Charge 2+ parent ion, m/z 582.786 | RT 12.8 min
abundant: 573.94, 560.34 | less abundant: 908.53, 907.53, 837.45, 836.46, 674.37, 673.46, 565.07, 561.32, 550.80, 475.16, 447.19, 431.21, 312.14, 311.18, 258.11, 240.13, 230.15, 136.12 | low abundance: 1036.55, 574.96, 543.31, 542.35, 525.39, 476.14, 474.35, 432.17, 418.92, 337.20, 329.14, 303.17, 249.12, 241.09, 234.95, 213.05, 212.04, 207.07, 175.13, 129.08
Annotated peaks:
m/z 175.13: y1
m/z 303.17: y2
m/z 431.21: y3
m/z 560.34: y4
m/z 673.46: y5
m/z 337.20: y5(2+)
m/z 836.46: y6
m/z 418.92: y6(2+)
m/z 907.53: y7
m/z 1036.55: y8
m/z 258.11: b2
m/z 329.14: b3
m/z 542.35: y4-H2O
m/z 543.31: y4-NH3
m/z 240.13: b2-H2O
m/z 311.18: b3-H2O
m/z 312.14: b3-NH3
m/z 474.35: b4-H2O
m/z 475.16: b4-NH3
m/z 230.15: a2
m/z 573.94: p-H2O(2+)
m/z 136.12: immonium Y
m/z 432.17: y3 isotope
m/z 476.14: b4-NH3 isotope
m/z 561.32: y4 isotope
m/z 674.37: y5 isotope
m/z 837.45: y6 isotope
m/z 908.53: y7 isotope
Possible peptides:
1. QEAYIEQQR	99%
PTMs: none
Formula: C49H77N15O18
Matched intensity: 85%
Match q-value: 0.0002
Order not shown by the fragments: none

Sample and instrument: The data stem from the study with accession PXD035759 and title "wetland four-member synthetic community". Conditions of this sample: organism: Ruminiclostridium cellulolyticum + Desulfovibrio vulgaris + Methanospirillum hungatei + Methanosaeta concilii; strain: H10 + Hildenborough + JF-1 + GP6; material: cells (quad-culture cell pellet); medium: modified VM medium with 10 g/L cellulose. Proteins were proteolysed with trypsin. Instrument: LTQ Orbitrap Elite (fragmentation by HCD). Expect fragment mass errors of up to 0.5 m/z.